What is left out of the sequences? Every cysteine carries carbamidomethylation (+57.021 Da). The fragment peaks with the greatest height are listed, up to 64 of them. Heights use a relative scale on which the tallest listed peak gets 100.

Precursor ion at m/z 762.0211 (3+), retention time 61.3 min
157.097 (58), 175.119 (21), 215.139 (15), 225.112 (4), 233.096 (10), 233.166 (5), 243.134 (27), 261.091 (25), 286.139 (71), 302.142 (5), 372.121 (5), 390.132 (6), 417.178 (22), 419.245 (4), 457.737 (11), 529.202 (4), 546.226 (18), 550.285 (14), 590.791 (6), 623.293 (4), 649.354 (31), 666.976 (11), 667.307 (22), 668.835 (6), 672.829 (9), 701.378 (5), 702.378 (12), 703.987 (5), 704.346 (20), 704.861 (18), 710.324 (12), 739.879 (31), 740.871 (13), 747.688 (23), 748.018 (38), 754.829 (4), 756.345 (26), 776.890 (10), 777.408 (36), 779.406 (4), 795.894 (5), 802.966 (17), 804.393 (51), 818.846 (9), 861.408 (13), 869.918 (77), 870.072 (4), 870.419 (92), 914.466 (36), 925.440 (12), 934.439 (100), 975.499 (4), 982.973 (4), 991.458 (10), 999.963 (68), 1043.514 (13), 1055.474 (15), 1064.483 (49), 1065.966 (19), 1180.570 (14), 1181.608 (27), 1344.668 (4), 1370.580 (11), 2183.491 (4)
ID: [+43.0058]-LEMEMEAARHEHQVMLMR
Assignment confidence: 99%
Mods: carbamylation on the N-terminus | Calculated mass: 2283.0381 Da | Precursor error: +1.5 ppm | Matched intensity: 77% | Backbone bonds with an ion: 16 of 17 | Protein: Non-POU domain-containing octamer-binding protein (NONO, Q15233) | Organism: Homo sapiens | Precursor neutral mass: 2283.041 Da
Fragment ions: 157.097: b(1), 175.119: y(1), 233.096: internal-EM-CO, 261.091: internal-EM, 286.139: b(2), 372.121: internal-EME-H2O, 390.132: internal-EME, 417.178: b(3), 419.245: y(3), 457.737: y(7) 2+, 546.226: b(4), 550.285: y(4), 590.791: y(9) 2+, 623.293: y(15) 3+, 649.354: y(5), 666.976: y(16) 3+, 667.307: y(16) 3+ M+1, 668.835: y(10) 2+, 704.346: y(11) 2+, 739.879: y(12) 2+, 756.345: p-NH3 3+, 777.408: y(6), 795.894: y(13)-NH3 2+, 804.393: y(13) 2+, 861.408: y(14)-NH3 2+, 869.918: y(14) 2+, 870.419: y(14) 2+ M+1, 914.466: y(7), 925.440: y(15)-H2O 2+, 934.439: y(15) 2+, 991.458: y(16)-NH3 2+, 999.963: y(16) 2+, 1043.514: y(8), 1055.474: b(17) 2+, 1064.483: y(17) 2+, 1180.570: y(9), 1370.580: b(11)

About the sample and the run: In terms of species, the sample is from Homo sapiens. The sample: strain: U2OS; treatment: untreated; time: 0 h; extract: His10-SUMO-2 conjugate purification (denaturing). The peptides come from proteins digested with trypsin. Ion dissociation was performed by HCD.